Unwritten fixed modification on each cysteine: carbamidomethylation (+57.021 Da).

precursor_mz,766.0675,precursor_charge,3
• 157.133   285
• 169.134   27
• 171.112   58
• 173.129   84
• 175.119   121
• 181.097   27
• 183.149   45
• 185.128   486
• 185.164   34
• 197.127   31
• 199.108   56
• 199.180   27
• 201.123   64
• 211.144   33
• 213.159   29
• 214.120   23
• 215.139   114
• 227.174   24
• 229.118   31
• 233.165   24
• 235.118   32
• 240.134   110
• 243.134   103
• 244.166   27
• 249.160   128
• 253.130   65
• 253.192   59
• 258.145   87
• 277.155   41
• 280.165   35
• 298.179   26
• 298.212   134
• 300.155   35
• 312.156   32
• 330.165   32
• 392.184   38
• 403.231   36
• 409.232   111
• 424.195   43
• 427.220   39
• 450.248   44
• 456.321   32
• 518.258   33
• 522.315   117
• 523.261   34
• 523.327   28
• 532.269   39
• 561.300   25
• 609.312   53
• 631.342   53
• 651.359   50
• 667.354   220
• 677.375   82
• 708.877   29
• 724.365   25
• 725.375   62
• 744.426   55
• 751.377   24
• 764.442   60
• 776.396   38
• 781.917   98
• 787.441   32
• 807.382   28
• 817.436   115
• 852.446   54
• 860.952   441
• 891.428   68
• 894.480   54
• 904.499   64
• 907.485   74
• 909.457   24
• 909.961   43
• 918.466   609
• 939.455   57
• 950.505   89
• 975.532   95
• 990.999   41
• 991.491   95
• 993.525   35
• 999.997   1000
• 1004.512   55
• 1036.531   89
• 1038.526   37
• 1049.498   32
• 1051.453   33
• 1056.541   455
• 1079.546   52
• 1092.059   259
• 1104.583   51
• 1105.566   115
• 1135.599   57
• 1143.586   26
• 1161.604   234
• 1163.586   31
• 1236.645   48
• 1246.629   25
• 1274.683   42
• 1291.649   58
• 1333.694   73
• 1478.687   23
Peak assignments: 1000.00 is y17 2+; 918.47 is y16 2+; 185.13 is b2; 1056.54 is y18 2+; 860.95 is y15 2+; 157.13 is a2; 1092.06 is y19 2+; 298.21 is b3; 249.16 is internal-IY-CO; 175.12 is y1; 522.32 is y4; 817.44 is y14 2+; 215.14 is internal-EL-CO; 409.23 is y3; 243.13 is internal-EL; 781.92 is y13 2+; 991.49 is y17-NH3 2+; 950.51 is y8; 201.12 is internal-LD-CO; 725.38 is y12 2+; 764.44 is y6; 852.45 is y15-NH3 2+; 1079.55 is y9; 651.36 is y5; 183.15 is internal-LP-CO; 909.96 is y16-NH3 2+; 991.00 is y17-H2O 2+; 277.16 is internal-IY; 392.18 is internal-IYD; 300.16 is internal-ALD; 211.14 is internal-LP; 235.12 is internal-PH; 229.12 is internal-LD; 909.46 is y16-H2O 2+
First choice: IAIYDSALDRVEGELELPHR
Match probability: 0.99
Next best: none close
Modifications: none; Protein match: ATPase dynein-related AAA domain-containing protein (aq_2011, O67811); Protein positions: 239-258; Organism: Aquifex aeolicus; Stretches of unproven order: D9-V11, G13-E14, P18-H19

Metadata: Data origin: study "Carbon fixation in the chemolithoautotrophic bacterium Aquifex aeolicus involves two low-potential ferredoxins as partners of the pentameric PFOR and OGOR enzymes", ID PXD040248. The sample was sourced from Aquifex aeolicus. Conditions of this sample: strain: VF5; material: cells; medium: SME mineral medium with thiosulfate under H2/CO2; time: late exponential phase; extract: total protein extract (5% SDS), S-Trap digestion. Peptides were generated by digestion with trypsin. The instrument was Q Exactive, and the fragmentation method was HCD.